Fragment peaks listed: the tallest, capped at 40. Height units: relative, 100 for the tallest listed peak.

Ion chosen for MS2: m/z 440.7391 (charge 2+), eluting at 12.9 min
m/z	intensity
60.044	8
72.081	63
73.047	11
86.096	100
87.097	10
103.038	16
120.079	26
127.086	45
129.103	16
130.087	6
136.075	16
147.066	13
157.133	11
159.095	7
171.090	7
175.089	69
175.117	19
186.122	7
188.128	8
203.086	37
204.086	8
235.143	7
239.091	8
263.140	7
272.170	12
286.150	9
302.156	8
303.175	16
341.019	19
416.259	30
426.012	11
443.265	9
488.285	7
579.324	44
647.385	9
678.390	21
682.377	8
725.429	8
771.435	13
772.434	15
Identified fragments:
| m/z | ion |
|---|---|
| 175.117 | y1 +R |
| 303.175 | y3 +GA |
| 416.259 | y4 +L |
| 579.324 | y5 +Y |
| 678.390 | y6 +V |
| 203.086 | b2 +AM |
| 302.156 | b3 +V |
| 286.150 | y3-NH3 |
| 175.089 | a2 |
| 235.143 | int. VY-CO |
| 263.140 | int. VY |
| 72.081 | Imm-V |
| 86.096 | Imm-L/I |
| 136.075 | Imm-Y |
Shortlist:
  AMVYLGAR (98%)
PTMs: none | Calculated monoisotopic mass: 879.4637 Da | Mass error: -0.0 ppm | Cleavages seen: 5 of 7 | Stretches of unproven order: A1-M2, G6-A7

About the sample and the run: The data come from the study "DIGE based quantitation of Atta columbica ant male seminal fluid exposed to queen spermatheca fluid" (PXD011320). The study asks which protein-level interactions mediate sperm competition and sperm preservation in the leaf-cutting ant Atta colombica. Pooled male seminal fluid was either kept un-inseminated or artificially inseminated into virgin queens and recovered from the spermatheca after 30 min or 12 h (4 biological replicates each), and compared by 2D DIGE. Differentially abundant gel spots were excised and identified by LC-MS/MS. Cleavage enzyme: trypsin. The mass spectrometer used for acquisition was 6550 iFunnel Q-TOF LC/MS.